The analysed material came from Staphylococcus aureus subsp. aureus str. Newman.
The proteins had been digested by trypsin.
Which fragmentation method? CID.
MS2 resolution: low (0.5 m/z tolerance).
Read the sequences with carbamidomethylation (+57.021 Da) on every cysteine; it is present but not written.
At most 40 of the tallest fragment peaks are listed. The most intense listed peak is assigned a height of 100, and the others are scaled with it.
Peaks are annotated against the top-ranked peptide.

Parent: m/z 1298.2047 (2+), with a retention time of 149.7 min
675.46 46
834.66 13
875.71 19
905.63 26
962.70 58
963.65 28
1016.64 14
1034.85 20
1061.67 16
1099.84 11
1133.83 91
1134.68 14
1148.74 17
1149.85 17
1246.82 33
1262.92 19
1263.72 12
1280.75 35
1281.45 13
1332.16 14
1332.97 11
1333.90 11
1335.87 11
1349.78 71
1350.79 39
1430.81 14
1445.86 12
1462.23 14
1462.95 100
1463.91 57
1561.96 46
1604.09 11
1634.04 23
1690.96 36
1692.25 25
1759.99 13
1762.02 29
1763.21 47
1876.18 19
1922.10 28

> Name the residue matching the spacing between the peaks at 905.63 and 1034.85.
They sit 129.22 apart, and that matches glutamate (E) (residue mass 129.04).

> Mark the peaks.
  675.46 y5
  875.71 y7
  962.70 y8
  1061.67 y9
  1148.74 y10
  1262.92 y11
  1349.78 y12
  1462.95 y13
  1561.96 y14
  1690.96 y15
  1762.02 y16
  834.66 b7
  905.63 b8
  1034.85 b9
  1133.83 b10
  1246.82 b11
  1333.90 b12
  1634.04 b15
  1445.86 y13-NH3
  1016.64 b9-H2O
  1430.81 b13-NH3
  963.65 y8 iso1
  1134.68 b10 iso1
  1350.79 y12 iso1
  1463.91 y13 iso1

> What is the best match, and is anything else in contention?
K[+8.0142]QLVDEIAEVLSNSVSTVIVDYR[+10.0083]
How sure: 99%